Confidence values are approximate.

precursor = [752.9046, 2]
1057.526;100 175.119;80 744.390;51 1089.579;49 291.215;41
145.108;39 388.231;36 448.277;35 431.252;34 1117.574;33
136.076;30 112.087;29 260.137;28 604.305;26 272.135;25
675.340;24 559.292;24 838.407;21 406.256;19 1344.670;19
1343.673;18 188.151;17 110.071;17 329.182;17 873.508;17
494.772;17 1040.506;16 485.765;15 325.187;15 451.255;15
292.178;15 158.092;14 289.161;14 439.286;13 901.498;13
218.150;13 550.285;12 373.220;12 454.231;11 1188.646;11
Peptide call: [+144.1021]-FRPLNESEVNR
Posterior probability: 0.99
Competing matches: none close
Modifications: an iTRAQ 4-plex tag on the N-terminus; Theoretical neutral mass: 1503.7916 Da; Error: +2.0 ppm; Matched intensity: 71%; Cleavages seen: 7 of 10; Protein: Kinesin-1 heavy chain (Kif5b, Q61768); Protein positions: 15-25; Taxon: Mus musculus; Order not fixed by the main ion series: P3-E6
Peak identities: 112.087: immonium R-NH3 | 145.108: whole tag | 158.092: y1-NH3 | 175.119: y1 | 272.135: y2-NH3 | 289.161: y2 | 292.178: b1 | 325.187: internal PLN | 388.231: y3 | 431.252: b2-NH3 | 448.277: b2 | 451.255: b6²⁺ | 454.231: internal PLNE | 485.765: b7-H2O²⁺ | 494.772: b7²⁺ | 550.285: b8-H2O²⁺ | 559.292: b8²⁺ | 604.305: y5 | 744.390: parent-NH3²⁺ | 873.508: a6 | 901.498: b6 | 1040.506: y9-NH3 | 1057.526: y9 | 1089.579: a8 | 1117.574: b8

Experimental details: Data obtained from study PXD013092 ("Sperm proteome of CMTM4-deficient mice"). The sample material stems from Mus musculus. Conditions of this sample: material: sperm; itraq mix: Cmtm4 knockout and wild type. Cleavage enzyme: trypsin. MS used: Q Exactive.